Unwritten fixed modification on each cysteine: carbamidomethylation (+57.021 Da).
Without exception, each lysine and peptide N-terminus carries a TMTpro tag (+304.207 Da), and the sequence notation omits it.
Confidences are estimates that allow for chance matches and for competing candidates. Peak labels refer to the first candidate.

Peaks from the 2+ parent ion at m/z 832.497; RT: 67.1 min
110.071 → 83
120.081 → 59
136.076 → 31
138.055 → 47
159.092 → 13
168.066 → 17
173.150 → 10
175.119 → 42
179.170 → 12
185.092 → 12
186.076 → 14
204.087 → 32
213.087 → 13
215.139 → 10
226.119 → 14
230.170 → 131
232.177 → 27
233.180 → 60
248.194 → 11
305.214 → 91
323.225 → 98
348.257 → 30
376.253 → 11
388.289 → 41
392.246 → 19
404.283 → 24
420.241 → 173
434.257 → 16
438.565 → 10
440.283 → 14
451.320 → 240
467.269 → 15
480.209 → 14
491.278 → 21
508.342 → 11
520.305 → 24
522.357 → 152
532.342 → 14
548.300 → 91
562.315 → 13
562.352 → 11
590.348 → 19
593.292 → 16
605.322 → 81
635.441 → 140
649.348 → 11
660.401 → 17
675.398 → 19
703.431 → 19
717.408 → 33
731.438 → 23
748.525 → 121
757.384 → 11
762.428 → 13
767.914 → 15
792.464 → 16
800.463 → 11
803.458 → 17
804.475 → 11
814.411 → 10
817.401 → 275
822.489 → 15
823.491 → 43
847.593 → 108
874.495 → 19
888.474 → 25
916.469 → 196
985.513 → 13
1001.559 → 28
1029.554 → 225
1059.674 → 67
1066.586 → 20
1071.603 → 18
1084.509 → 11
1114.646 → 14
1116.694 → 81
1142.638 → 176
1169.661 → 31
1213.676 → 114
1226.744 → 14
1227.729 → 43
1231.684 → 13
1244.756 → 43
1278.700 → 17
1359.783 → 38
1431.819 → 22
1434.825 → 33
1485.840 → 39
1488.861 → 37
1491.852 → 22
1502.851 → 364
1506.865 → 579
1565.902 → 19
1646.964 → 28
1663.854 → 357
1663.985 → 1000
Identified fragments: parent 1663.985, b5 817.401, y1 451.320, b7 1029.554, b6 916.469, b8 1142.638, b1 420.241, y2 522.357, y3 635.441, y4 748.525, b9 1213.676, y5 847.593, whole tag 305.214, b2 548.300, b3 605.322, y8 1116.694, y7 1059.674, parent-H2O 2+ 823.491, y9-NH3 1227.729, y9 1244.756, a7 1001.559, a6 888.474, a2 520.305, a1 392.246, y9-H2O 1226.744, a8 1114.646
Hits:
- DQGPDVLLAK (99%)
Modifications: only the fixed ones | Elemental formula: C62[13C]14H128N14[15N]4O22 | Matched intensity: 55% | Bond coverage: 8 of 9 | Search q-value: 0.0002 | Protein: Inter alpha-trypsin inhibitor, heavy chain 4 (Itih4, F7EYF5) | Taxon: Rattus norvegicus

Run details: Derived from Rattus norvegicus. The peptides come from proteins digested with trypsin. MS used: Q Exactive HF.